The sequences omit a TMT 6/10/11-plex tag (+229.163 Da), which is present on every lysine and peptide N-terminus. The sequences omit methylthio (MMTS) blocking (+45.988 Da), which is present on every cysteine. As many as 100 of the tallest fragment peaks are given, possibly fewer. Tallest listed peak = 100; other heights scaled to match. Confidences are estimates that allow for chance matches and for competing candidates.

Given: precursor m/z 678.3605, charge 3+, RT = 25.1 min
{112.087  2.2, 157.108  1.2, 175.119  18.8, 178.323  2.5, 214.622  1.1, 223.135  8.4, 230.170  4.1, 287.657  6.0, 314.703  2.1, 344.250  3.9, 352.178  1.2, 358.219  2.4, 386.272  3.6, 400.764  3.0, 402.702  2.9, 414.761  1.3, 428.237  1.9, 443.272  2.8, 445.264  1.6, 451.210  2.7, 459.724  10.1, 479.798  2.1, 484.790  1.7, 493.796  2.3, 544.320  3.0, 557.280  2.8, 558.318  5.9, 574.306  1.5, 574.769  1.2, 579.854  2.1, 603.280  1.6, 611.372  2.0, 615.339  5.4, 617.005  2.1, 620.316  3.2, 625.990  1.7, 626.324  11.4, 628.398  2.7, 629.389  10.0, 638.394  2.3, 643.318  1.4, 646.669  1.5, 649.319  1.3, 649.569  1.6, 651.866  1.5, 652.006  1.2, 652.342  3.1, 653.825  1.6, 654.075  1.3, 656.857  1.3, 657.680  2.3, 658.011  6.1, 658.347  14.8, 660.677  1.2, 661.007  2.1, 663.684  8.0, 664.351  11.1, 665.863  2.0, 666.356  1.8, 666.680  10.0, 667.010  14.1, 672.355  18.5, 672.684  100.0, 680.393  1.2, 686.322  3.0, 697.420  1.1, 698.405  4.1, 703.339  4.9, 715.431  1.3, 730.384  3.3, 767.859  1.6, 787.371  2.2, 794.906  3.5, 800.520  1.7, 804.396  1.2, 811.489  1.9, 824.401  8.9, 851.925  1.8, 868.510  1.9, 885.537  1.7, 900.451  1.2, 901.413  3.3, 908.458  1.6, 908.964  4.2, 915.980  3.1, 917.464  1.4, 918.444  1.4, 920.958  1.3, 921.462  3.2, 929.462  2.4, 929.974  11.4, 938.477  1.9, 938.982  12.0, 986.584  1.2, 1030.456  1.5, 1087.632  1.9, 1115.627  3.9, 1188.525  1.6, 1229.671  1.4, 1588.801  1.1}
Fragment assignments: prec-17^3 (672.684) | y1 (175.119) | prec-18^3 (672.355) | b14^2 (929.974) | y7^2 (459.724) | y14^2 (824.401) | y3^2 (223.135) | y4^2 (287.657) | b8^2 (558.318) | b9^2 (615.339) | b4-17 (698.405) | cleaved tag (230.170) | b8 (1115.627) | b1 (386.272) | b12^2 (794.906) | y7-17 (901.413) | b11^2 (730.384) | b14-17^2 (921.462) | y5-17 (686.322) | y6^2 (402.702) | y4-17 (557.280) | b6^2 (443.272) | b3 (628.398) | y7-17^2 (451.210) | b4^2 (358.219) | b7^2 (493.796) | Imm-R-17 (112.087) | y6-17 (787.371) | b3^2 (314.703) | b3-17 (611.372) | b10^2 (665.863) | a8 (1087.632) | b6-17 (868.510) | y3-17 (428.237) | b5-17 (811.489) | b13^2 (851.925) | b6 (885.537) | b7-18^2 (484.790) | y10-17 (1188.525) | y10^2 (603.280) | y3 (445.264) | y13^2 (767.859) | y8-17 (1030.456) | y4 (574.306) | y7 (918.444) | b9 (1229.671) | b5^2 (414.761) | b10-18^2 (656.857) | b4 (715.431) | y9^2 (574.769) | b7 (986.584) | y6 (804.396) | y5^2 (352.178) | y1-18 (157.108) | b12 (1588.801) | y3-17^2 (214.622) | b4-18 (697.420)
Best candidate: RLQ[+0.9840]SIGTENTEENRR [very high]
Modified residues: deamidation on Q3; Calculated mass: 2032.0500 Da; Precursor error: +4.7 ppm

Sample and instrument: organism=Mus musculus. Experimental condition: strain: C57BL/6J; material: quadriceps muscle; extract: TiO2 phosphopeptide enrichment (acetyl-lysine flow-through); sex: male; mixed groups: young, aged, aged + Corylin, pooled reference. The digesting enzyme was trypsin. The instrument in this experiment was Orbitrap Fusion Lumos.